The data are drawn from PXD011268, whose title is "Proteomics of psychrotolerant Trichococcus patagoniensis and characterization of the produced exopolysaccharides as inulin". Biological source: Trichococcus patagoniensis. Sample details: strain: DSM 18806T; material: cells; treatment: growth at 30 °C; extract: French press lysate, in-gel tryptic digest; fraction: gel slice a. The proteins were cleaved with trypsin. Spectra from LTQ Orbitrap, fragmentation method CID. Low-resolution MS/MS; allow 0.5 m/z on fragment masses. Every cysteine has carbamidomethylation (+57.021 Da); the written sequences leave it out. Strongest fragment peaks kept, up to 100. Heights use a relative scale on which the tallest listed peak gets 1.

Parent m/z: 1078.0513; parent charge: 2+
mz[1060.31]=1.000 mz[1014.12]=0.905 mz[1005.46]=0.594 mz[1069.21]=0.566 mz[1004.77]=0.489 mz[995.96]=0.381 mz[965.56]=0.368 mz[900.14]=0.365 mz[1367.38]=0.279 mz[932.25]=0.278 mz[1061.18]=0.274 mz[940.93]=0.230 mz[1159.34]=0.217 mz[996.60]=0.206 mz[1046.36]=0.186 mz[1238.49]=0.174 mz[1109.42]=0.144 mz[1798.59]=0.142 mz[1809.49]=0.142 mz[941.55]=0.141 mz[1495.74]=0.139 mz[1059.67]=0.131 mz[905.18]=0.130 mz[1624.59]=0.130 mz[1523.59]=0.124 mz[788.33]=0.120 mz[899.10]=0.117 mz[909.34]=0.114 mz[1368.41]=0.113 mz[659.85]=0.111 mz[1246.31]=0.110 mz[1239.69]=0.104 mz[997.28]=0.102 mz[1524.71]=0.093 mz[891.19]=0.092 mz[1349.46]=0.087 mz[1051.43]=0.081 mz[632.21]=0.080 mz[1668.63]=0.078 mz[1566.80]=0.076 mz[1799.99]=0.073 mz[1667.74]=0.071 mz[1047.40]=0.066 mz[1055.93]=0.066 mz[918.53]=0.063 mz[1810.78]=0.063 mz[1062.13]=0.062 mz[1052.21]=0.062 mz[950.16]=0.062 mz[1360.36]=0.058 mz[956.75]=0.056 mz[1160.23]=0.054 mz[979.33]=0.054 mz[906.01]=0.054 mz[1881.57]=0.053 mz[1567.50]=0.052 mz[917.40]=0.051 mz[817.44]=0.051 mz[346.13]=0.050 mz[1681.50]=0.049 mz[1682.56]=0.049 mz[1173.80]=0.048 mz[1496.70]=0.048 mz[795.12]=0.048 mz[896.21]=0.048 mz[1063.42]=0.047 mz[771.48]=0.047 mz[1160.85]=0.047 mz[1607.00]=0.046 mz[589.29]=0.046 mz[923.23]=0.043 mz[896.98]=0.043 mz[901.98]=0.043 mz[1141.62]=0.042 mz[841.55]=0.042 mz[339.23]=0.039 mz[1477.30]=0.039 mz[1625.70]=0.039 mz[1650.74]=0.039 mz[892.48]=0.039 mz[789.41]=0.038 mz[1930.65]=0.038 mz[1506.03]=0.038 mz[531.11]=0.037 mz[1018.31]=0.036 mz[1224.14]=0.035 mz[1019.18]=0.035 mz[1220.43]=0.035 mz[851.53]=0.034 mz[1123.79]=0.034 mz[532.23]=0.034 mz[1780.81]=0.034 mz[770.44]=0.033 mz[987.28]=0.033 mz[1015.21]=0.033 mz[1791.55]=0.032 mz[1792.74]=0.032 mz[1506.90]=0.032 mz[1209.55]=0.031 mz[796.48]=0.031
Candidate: KPMMTAKEEISNYTGKAQK
Estimated confidence: high
Molecular formula: C92H155N25O30S2; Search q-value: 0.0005; Source protein: Aldehyde-alcohol dehydrogenase (C8U37_1337, A0A2T5I843); Taxon: Trichococcus patagoniensis; Order not fixed by the main ion series: Q18-K19
Fragment assignments: b3-H2O = 339.23, y3 = 346.13, y5 = 531.11, b5 = 589.29, y6 = 632.21, b7-H2O = 770.44, b7 = 788.33, b7 13C = 789.41, y7 = 795.12, b8-H2O = 899.10, y16^2 or b8-NH3 = 900.14, y8 = 909.34, b8 = 917.40, b17^2 = 940.93, y17^2 = 965.56, y9-NH3 = 979.33, b18^2 or y18-H2O^2 = 1004.77, y18^2 = 1014.12, a9 = 1018.31, b9 = 1046.36, b9 13C = 1047.40, precursor-H2O^2 = 1069.21, y10 = 1109.42, b10 = 1159.34, b10 13C = 1160.23, y11-H2O = 1220.43, y11 = 1238.49, b11 = 1246.31, y12-H2O = 1349.46, b12 = 1360.36, y12 = 1367.38, y12 13C = 1368.41, y13 = 1495.74, y13 13C = 1496.70, b13 = 1523.59, b13 13C = 1524.71, y14 = 1566.80, b14 = 1624.59, b14 13C = 1625.70, y15-NH3 = 1650.74, y15 = 1667.74, y15 13C = 1668.63, b15 = 1681.50, b15 13C = 1682.56, y16-H2O = 1780.81, y16 = 1798.59, b16 = 1809.49